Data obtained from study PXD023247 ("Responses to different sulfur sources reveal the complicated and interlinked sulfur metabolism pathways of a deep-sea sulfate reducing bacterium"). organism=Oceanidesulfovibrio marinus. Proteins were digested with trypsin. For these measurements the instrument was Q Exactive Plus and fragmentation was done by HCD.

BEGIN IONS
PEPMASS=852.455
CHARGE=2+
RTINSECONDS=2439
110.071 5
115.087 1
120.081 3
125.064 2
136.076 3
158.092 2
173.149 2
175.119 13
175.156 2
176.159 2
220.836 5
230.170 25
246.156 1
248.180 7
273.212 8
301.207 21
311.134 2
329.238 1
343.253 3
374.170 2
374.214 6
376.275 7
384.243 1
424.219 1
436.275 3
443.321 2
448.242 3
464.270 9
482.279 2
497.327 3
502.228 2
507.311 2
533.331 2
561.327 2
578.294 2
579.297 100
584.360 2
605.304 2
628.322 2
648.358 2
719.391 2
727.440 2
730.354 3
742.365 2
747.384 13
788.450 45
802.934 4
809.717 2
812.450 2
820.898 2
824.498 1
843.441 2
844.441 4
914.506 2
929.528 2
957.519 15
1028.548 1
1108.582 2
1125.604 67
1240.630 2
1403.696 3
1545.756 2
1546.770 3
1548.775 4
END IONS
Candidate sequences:
- [TMT6plex]-AYDPAPLPFEQAR (secure)
Calculated mass: 1702.8882 Da; Intensity explained: 70%; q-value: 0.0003
Fragment ions:
120.081: imm F
136.076: imm Y
158.092: y1-NH3
175.119: y1
230.170: intact tag
246.156: y2
273.212: a1
301.207: b1
374.170: internal PFE
374.214: y3
436.275: a2
464.270: b2
502.228: internal PFEQ
579.297: b3
719.391: a5
730.354: y6-NH3
747.384: b5
843.441: p-H2O++
844.441: b6
929.528: a7
957.519: b7
1028.548: y9
1108.582: y10-NH3
1125.604: y10
1240.630: y11
1403.696: y12